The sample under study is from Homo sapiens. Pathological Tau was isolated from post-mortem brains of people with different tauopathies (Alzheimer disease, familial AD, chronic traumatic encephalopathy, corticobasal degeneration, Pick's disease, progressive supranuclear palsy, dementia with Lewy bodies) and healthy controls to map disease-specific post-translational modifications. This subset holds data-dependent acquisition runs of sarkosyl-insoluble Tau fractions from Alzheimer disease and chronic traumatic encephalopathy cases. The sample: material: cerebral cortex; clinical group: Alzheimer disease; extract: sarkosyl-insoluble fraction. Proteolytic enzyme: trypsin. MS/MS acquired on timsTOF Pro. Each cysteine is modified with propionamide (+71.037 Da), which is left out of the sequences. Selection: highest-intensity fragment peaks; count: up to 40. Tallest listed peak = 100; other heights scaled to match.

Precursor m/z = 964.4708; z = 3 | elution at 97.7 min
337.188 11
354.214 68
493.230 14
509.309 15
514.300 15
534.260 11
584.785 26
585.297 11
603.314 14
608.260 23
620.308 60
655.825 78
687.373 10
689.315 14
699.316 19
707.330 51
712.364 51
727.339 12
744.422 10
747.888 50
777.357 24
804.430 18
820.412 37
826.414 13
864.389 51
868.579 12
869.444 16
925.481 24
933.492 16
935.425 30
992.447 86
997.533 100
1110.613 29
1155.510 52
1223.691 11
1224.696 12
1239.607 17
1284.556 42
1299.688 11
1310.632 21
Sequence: ILGPGAGEMVNEAALALEYGASCEDIAR
Posterior probability: 90%
Modifications: only the fixed ones
Formula: C123H199N33O43S2
Monoisotopic mass: 2890.3841 Da
Intensity explained: 35%
Bonds covered: 13 of 27
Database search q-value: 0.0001
Taxon: Homo sapiens
Measured neutral mass: 2890.391 Da
Peak assignments:
337.188 11 unassigned
354.214 68 unassigned
493.230 14 unassigned
509.309 15 b6+
514.300 15 unassigned
534.260 11 unassigned
584.785 26 unassigned
585.297 11 y5-H2O+
603.314 14 y5+
608.260 23 unassigned
620.308 60 unassigned
655.825 78 unassigned
687.373 10 unassigned
689.315 14 unassigned
699.316 19 y12++
707.330 51 unassigned
712.364 51 unassigned
727.339 12 unassigned
744.422 10 unassigned
747.888 50 unassigned
777.357 24 y6+
804.430 18 unassigned
820.412 37 unassigned
826.414 13 b9+
864.389 51 y7+
868.579 12 unassigned
869.444 16 unassigned
925.481 24 b10+
933.492 16 unassigned
935.425 30 y8+
992.447 86 y9+
997.533 100 unassigned
1110.613 29 unassigned
1155.510 52 y10+
1223.691 11 unassigned
1224.696 12 unassigned
1239.607 17 b13+
1284.556 42 y11+
1299.688 11 unassigned
1310.632 21 b14+